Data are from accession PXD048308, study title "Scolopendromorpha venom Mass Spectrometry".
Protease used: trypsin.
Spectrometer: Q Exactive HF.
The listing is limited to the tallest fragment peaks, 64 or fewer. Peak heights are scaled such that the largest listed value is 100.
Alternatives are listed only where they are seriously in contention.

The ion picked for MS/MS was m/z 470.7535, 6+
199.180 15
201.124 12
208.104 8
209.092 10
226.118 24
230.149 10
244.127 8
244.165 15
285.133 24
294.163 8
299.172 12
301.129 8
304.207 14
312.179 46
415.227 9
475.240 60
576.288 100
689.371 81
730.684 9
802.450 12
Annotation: internal TK 230.149 | internal DK 244.127 | internal FH 285.133 | internal NAI 299.172 | internal YH 301.129 | y2 312.179 | internal TKNA 415.227 | y3 475.240 | y4 576.288 | y5 689.371 | y6 802.450
Proposed peptide: VLDKFHFTKDSVADTKNAILTYHR - 60% or none of these - 40%
Neutral mass: 2818.477 Da